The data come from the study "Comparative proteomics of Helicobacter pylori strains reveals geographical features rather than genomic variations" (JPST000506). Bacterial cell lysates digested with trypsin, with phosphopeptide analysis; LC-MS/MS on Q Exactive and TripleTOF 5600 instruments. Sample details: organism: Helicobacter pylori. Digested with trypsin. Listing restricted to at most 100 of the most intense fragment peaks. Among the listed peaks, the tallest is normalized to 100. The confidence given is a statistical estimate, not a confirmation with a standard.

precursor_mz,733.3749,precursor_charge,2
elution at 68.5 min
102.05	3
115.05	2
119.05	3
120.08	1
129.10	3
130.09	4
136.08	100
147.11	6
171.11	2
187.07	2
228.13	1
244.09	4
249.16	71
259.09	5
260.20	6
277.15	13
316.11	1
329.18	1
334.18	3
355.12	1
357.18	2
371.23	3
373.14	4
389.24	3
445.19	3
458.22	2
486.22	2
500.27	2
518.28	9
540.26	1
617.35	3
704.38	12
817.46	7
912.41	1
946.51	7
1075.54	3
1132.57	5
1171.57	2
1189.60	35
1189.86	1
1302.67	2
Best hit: YLGGEELSVEEIK
P(correct): 99%
Alternatives: none close
Chemical formula: C65H104N14O24; Share of listed intensity explained: 96%; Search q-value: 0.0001; From protein: Elongation factor G (fusA, A0A377IPM7); Location: 230-242; Protein's organism: Helicobacter pylori; Order not shown by the fragments: none
Annotated peaks: [(102.05, "immonium E"), (115.05, "int(GG)"), (129.10, "y1-H2O"), (130.09, "y1-NH3"), (136.08, "immonium Y"), (147.11, "y1"), (171.11, "int(LG)"), (187.07, "int(GE)"), (228.13, "int(LGG)"), (244.09, "int(GGE)"), (249.16, "a2"), (259.09, "int(EE)"), (260.20, "y2"), (277.15, "b2"), (316.11, "int(GEE)"), (334.18, "b3"), (357.18, "int(LGGE)"), (371.23, "y3-H2O"), (373.14, "int(GGEE)"), (389.24, "y3"), (445.19, "int(SVEE)"), (500.27, "y4-H2O"), (518.28, "y4"), (617.35, "y5"), (704.38, "y6"), (817.46, "y7"), (946.51, "y8"), (1075.54, "y9"), (1132.57, "y10"), (1171.57, "y11-H2O"), (1189.60, "y11"), (1302.67, "y12")]